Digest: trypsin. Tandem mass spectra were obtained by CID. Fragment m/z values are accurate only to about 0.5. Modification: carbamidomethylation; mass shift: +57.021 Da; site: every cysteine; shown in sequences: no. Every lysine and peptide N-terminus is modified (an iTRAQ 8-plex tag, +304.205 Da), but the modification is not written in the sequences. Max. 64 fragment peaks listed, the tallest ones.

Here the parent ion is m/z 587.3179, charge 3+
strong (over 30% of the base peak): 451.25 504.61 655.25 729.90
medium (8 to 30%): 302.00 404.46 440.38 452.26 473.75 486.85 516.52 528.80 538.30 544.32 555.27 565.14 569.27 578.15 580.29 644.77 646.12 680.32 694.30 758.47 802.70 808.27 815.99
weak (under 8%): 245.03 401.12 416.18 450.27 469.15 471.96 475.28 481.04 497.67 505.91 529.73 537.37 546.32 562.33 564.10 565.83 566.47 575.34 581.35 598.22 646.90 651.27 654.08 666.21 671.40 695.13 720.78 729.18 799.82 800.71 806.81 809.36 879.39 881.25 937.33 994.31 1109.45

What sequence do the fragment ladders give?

Converting the precursor at m/z 587.3179 (3+) to neutral mass gives 1758.932 Da.

Start at 19.018 (water plus a proton) and follow the y series from the C-terminus:
y1 451.25: +432.23 = K(+304.21)
y2 580.29: +129.04 = E
y3 651.27: +70.98 = A
Last y -> MH+ (whole peptide): 1108.67 = a stretch that the mass alone does not identify

b series (read from the N-terminus; start 1.007, a proton):
b? 694.30: +693.29 = a stretch that the mass alone does not identify
b? 808.27: +113.97 = N
b? 879.39: +71.12 = A
b? 1109.45: +230.06 = possibly D + D, or E + T, or M + V (order not shown)
Mass difference, last b ion to MH+ minus H2O: 632.48 = a stretch that the mass alone does not identify

These singly charged ions give only part of the sequence: [693.29]NA[230.06]AEK.

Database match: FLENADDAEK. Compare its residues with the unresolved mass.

693.29 = [iTRAQ8plex]-FLE (calculated 693.400)
230.06 = DD (calculated 230.054)
Total: 1758.925 Da calculated, 1758.932 Da from the precursor.

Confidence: high
Explained peaks: 655.25: b9^2 or y9^2; 451.25: y1; 555.27: b7^2; 440.38: b5^2; 580.29: y2; 694.30: b3; 808.27: b4; 537.37: a2; 879.39: b5; 562.33: y2-18; 497.67: b6^2; 598.22: y8^2; 581.35: y2 isotope; 1109.45: b7; 809.36: b4 isotope; 695.13: b3 isotope; 651.27: y3